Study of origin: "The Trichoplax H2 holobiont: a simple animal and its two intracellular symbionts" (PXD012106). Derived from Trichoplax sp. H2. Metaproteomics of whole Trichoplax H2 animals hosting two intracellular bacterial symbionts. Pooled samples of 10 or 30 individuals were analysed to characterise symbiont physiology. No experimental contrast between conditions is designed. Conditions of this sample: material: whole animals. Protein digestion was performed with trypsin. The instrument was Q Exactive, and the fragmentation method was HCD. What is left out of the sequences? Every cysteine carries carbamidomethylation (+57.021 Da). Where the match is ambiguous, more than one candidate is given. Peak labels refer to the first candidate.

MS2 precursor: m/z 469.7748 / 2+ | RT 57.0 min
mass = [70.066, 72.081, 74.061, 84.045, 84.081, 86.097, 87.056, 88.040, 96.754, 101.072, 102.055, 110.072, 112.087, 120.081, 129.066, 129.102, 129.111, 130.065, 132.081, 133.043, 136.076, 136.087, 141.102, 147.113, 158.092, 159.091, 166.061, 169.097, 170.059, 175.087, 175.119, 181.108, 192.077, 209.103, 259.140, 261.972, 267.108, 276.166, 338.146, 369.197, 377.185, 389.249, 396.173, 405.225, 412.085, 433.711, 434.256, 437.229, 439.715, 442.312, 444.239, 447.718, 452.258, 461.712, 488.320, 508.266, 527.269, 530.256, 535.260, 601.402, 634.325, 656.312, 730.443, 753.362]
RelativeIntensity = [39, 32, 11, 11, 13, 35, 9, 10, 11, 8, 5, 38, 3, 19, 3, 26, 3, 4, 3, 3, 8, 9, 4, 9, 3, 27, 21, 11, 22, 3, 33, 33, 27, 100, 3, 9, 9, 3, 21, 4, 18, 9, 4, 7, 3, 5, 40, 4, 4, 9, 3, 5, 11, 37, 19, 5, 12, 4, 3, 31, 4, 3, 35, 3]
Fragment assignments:
175.119 y1 +R
276.166 y2 +T
389.249 y3 +L
488.320 y4 +V
601.402 y5 +I
730.443 y6 +E
434.256 y7^2 +H
209.103 b2 +AH
338.146 b3 +E
158.092 y1-NH3
259.140 y2-NH3
181.108 a2
267.108 internal HE
72.081 imm. V
74.061 imm. T
84.045 imm. E-H2O
86.097 imm. L/I
102.055 imm. E
110.072 imm. H
112.087 imm. R-NH3
Match: AHEIVLTR
Estimated confidence: secure, 99%
Elemental formula: C41H71N13O12
Theoretical neutral mass: 937.5345 Da
Error: +0.6 ppm
Matched intensity: 51%
Measured neutral mass: 937.535 Da
Order taken from the database: none